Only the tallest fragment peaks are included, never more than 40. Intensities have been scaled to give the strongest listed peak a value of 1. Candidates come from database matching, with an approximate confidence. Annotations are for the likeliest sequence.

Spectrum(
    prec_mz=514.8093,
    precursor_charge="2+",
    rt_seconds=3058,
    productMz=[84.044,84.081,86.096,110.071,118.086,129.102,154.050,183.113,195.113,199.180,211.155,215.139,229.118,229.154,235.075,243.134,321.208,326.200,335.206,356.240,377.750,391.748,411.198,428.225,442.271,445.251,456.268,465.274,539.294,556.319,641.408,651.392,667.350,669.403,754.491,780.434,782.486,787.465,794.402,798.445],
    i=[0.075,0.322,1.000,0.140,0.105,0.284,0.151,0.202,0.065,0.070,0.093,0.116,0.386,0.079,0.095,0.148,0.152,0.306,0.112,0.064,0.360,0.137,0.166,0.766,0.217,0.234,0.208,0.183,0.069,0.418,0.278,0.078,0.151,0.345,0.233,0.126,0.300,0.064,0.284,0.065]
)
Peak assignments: immonium E-H2O 84.044; immonium K-NH3 84.081; immonium L/I 86.096; y1 118.086; LE-CO internal 215.139; y2-H2O 229.118; LE internal 243.134; b6-H2O++ 326.200; b6++ 335.206; b7++ 391.748; b4-NH3 411.198; b4 428.225; b8++ 456.268; b5-NH3 539.294; b5 556.319; a6 641.408; b6-H2O 651.392; b6 669.403; a7 754.491; b7 782.486
Top candidate: RVGDKLLEV
Confidence: secure
Modifications: none
Elemental formula: C45H81N13O14
Precursor mass error: +1.4 ppm
Bond coverage: 5 of 8
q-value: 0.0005
Residues the ladder does not order: R1-D4

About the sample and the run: The biological material was derived from Homo sapiens. Conditions of this sample: run type: fraction series; strain: SK-N-MC expressing HLA-A*02:01; material: cells; health: Ewing sarcoma; treatment: interferon gamma; dose: 100 IU/mL; time: 24 h; extract: HLA class I peptides (bb7.2 immunoprecipitation); fraction: 10. Digestion enzyme: none used. Mass spectrometer: Orbitrap Fusion. Fragmentation method: HCD.